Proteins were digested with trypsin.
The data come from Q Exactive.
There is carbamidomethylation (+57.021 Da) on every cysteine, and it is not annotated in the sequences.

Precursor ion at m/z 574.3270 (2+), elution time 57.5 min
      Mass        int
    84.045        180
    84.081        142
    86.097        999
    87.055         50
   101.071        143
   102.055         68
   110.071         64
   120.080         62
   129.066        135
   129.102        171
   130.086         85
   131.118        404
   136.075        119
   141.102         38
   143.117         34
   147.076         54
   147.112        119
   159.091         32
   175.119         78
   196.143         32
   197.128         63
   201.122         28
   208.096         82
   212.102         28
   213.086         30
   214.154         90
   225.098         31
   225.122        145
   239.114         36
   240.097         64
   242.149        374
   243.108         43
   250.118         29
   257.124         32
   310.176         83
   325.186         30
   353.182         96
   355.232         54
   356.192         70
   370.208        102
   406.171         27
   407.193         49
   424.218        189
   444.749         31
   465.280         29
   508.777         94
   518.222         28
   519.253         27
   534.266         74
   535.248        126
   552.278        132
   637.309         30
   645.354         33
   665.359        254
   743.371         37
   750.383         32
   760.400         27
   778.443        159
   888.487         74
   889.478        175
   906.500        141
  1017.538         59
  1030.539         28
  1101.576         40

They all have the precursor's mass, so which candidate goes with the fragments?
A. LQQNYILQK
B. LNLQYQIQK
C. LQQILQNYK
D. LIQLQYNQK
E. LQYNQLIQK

C

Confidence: 0.99
What each peak is: 147.112 y1; 310.176 y2; 424.218 y3; 552.278 y4; 665.359 y5; 778.443 y6; 906.500 y7; 242.149 b2; 370.208 b3; 129.102 y1-H2O; 130.086 y1-NH3; 407.193 y3-NH3; 534.266 y4-H2O; 535.248 y4-NH3; 889.478 y7-NH3; 1017.538 y8-NH3; 225.122 b2-NH3; 353.182 b3-NH3; 465.280 b4-H2O; 214.154 a2; 243.108 int(QN); 257.124 int(QQ); 355.232 int(QIL); 356.192 int(LQN); 406.171 int(QNY); 519.253 int(LQNY); 84.045 imm. Q-NH3; 84.081 imm. K-NH3; 86.097 imm. L/I; 87.055 imm. N; 101.071 imm. Q; 136.075 imm. Y